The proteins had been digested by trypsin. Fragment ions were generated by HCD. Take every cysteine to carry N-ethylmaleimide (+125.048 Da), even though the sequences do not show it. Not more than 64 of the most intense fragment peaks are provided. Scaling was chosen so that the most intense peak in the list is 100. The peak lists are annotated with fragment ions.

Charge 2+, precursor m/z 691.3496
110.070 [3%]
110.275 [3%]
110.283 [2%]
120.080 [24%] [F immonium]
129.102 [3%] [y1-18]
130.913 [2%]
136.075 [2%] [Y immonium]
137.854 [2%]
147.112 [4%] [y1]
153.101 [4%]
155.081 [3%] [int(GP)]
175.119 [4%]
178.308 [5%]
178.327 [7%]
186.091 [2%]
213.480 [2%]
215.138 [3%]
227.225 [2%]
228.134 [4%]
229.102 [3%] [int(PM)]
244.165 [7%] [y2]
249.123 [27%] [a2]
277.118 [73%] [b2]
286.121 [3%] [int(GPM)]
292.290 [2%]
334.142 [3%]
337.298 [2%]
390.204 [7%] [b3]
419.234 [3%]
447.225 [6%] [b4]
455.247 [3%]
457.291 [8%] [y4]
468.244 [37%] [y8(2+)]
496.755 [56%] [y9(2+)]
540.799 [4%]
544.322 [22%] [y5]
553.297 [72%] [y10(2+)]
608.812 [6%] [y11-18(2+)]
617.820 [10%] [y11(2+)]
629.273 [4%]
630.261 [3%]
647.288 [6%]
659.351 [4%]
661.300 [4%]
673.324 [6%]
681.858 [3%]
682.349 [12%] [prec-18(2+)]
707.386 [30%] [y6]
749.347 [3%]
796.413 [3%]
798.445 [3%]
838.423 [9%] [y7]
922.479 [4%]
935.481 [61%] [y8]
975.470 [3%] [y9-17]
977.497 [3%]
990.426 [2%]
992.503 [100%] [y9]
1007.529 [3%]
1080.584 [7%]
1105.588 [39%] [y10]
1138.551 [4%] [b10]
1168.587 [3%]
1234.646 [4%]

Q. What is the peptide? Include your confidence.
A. FEIGPMYSGRPK
Reliability: 99%

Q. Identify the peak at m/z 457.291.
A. mz=457.291; ion=y4; description=the last 4 residues (GRPK), charge 1+

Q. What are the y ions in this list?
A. y1, y2, y4, y5, y6, y7, y8, y9, y10 and y11.

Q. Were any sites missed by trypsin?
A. None were missed.

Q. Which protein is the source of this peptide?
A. DNA primase (RHTO0S_13e04060g, A0A061BC66, Rhodotorula toruloides), residues 117 to 128 (shared; other genes: 2).